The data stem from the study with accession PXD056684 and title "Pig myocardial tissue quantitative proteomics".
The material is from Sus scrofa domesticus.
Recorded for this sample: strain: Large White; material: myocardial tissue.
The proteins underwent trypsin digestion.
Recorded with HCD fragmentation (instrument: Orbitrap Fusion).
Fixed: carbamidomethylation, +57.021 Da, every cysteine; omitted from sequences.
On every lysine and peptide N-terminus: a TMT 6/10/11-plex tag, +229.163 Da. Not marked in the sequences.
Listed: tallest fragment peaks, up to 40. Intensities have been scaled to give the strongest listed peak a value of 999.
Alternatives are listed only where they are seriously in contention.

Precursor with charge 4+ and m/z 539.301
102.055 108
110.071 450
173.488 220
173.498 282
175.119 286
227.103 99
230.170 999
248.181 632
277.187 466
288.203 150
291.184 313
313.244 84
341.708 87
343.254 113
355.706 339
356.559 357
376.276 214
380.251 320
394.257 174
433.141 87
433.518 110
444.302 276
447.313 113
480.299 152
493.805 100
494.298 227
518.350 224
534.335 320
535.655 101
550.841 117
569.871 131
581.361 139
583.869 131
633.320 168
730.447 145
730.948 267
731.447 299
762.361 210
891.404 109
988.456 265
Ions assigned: 175.12 y1; 288.20 y2; 633.32 y5; 762.36 y6; 891.40 y7; 988.46 y8; 343.25 b1; 444.30 b2; 581.36 b3; 291.18 b3++; 355.71 b4++; 534.34 b5++; 356.56 b5+++; 583.87 b6++; 102.06 imm(E); 110.07 imm(H); 230.17 intact tag
Possible peptides:
#1 ITHEKVPEESEELR (99%)
PTMs: only the fixed ones | Monoisotopic mass: 2153.1734 Da | Cleavages seen: 11 of 13 | Observed mass: 2153.175 Da